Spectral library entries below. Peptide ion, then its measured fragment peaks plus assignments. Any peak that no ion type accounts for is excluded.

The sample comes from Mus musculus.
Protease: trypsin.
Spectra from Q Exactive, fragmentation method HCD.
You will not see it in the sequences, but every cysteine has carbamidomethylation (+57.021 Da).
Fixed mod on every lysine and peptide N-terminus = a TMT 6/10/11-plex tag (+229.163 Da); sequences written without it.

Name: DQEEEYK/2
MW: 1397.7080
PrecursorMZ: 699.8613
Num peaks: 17
102.055 9 imm. E
230.170 100 intact tag
345.197 69 b1+
376.275 41 y1+
445.261 11 a2+
473.256 16 b2+
539.339 35 y2+
574.304 12 a3+
602.297 30 b3+
668.381 17 y3+
703.344 7 a4+
731.339 26 b4+
797.426 14 y4+
832.388 12 a5+
860.385 40 b5+
1023.443 11 b6+
1037.503 9 y6-NH3+
Assignment confidence: 0.99

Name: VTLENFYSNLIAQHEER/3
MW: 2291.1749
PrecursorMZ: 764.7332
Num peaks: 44
102.055 4 imm. E
110.072 14 imm. H
120.081 100 imm. F
136.076 92 imm. Y
158.093 5 y1-NH3+
175.119 28 y1+
202.082 11 internal SN
226.082 6 internal EN-H2O
230.170 22 intact tag
244.093 3 internal EN
249.098 9 internal HE-H2O
251.103 5 internal YS
267.109 8 internal HE
285.635 5 y4++
301.244 7 a1+
304.162 26 y2+
315.167 6 internal SNL
329.239 17 b1+
337.163 4 internal AQH
412.276 4 b2-H2O+
430.287 25 b2+
433.205 9 y3+
466.206 4 internal AQHE
515.375 4 a3+
525.360 6 b3-H2O+
543.371 30 b3+
553.235 4 y4-NH3+
570.263 15 y4+
644.418 4 a4+
672.413 42 b4+
680.311 5 y5-H2O+
681.295 5 y5-NH3+
698.322 8 y5+
758.463 5 a5+
769.359 40 y6+
786.456 79 b5+
882.443 28 y7+
905.530 13 a6+
933.525 40 b6+
995.529 5 y8+
1096.590 4 b7+
1109.571 5 y9+
1196.603 9 y10+
1297.665 3 b9+
Assignment confidence: 0.99

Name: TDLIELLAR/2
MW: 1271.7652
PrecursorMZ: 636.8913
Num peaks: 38
102.056 9 imm. E
112.087 9 imm. R-NH3
157.109 5 y1-H2O+
157.134 5 internal LA-CO
158.093 31 y1-NH3+
175.119 100 y1+
185.129 4 internal LA
199.181 9 internal LI-CO
215.139 4 internal IE-CO
227.175 11 internal LI
229.130 23 y2-NH3+
230.170 63 intact tag
243.134 11 internal IE
246.156 10 y2+
303.223 11 a1+
331.218 15 b1+
342.215 11 y3-NH3+
356.218 11 internal LIE
359.241 5 y3+
446.245 91 b2+
455.297 5 y4-NH3+
469.302 8 internal LIEL
471.246 6 internal DLIE
472.325 46 y4+
531.334 4 a3+
559.329 57 b3+
601.368 11 y5+
627.885 9 precursor-H2O++
644.417 7 a4+
672.413 44 b4+
714.452 8 y6+
773.459 10 a5+
801.456 92 b5+
827.535 43 y7+
886.548 5 a6+
914.540 42 b6+
942.562 14 y8+
1027.625 9 b7+
Assignment confidence: 0.99